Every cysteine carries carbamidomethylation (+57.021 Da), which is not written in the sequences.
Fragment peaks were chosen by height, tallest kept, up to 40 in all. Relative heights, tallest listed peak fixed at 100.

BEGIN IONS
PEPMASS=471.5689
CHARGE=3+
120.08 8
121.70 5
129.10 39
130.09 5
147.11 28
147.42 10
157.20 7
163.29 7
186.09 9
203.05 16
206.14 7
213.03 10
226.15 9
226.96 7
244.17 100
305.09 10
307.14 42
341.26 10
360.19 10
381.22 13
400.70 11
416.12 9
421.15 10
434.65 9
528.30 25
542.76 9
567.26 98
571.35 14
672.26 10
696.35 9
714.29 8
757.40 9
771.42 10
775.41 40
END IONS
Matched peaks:
- y(4), 567.26
- y(2), 307.14
- b(7), 775.41
- y(1)-H2O, 129.10
- y(1), 147.11
- b(5), 571.35
- internal PYC, 421.15
- b(3), 341.26
- b(7)-H2O, 757.40
- y(1)-NH3, 130.09
Ranking:
1. KVITEM(+15.99)GAPYCK [very strong, 99%]
Monoisotopic mass: 1411.6840 Da | Mass error: +0.6 ppm | Intensity explained: 47% | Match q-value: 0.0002 | Taxon: Trichoplusia ni | Measured neutral mass: 1411.685 Da | Residues whose order the peaks leave open: K1-I3, T4-E5, M6-G7, P9-Y10

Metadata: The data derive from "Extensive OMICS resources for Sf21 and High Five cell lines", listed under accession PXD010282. Species in the dataset: Spodoptera frugiperda and Trichoplusia ni. Enzymatic digestion was performed using trypsin. Fragments with a clear isotope pattern were recalculated as singly charged ions.